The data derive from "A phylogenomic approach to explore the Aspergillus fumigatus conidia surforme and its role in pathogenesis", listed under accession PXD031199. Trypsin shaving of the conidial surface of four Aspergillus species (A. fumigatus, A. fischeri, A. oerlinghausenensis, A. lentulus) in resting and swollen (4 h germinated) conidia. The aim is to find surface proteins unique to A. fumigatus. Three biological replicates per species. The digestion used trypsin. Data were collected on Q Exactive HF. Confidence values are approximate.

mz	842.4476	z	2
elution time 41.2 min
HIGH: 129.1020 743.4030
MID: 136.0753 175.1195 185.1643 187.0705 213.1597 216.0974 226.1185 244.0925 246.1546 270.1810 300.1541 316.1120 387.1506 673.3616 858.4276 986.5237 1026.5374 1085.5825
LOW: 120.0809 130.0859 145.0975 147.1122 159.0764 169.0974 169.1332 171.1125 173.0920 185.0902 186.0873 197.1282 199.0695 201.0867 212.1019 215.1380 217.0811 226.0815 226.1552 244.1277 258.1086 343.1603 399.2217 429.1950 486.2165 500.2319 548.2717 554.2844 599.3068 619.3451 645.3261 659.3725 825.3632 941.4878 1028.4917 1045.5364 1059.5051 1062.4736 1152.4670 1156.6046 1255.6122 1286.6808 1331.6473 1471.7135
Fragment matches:
m/z 175.1195: y1 +R
m/z 246.1546: y2 +A
m/z 743.4030: y7
m/z 858.4276: y8 +D
m/z 986.5237: y9 +K
m/z 1085.5825: y10 +V
m/z 1471.7135: y14
m/z 213.1597: b2 +VL
m/z 270.1810: b3 +G
m/z 399.2217: b4 +E
m/z 599.3068: b6 +EA
m/z 941.4878: b9 +VKD
m/z 185.1643: a2
m/z 145.0975: internal-TA-CO
m/z 159.0764: internal-GE-CO
m/z 171.1125: internal-LG
m/z 173.0920: internal-TA
m/z 187.0705: internal-GE
m/z 201.0867: internal-EA
m/z 244.1277: internal-KD
m/z 300.1541: internal-LGE
m/z 316.1120: internal-GEE
m/z 387.1506: internal-GEEA
m/z 429.1950: internal-LGEE
Match: VLGEEAVKDPTAVEAR
Conf.: secure
PTMs: none; Molecular formula: C72H122N20O26; Monoisotopic mass: 1682.8839 Da; Error: -1.9 ppm; Cleavages seen: 9 of 15; Order not shown by the fragments: V1-L2, E5-A6, P10-E14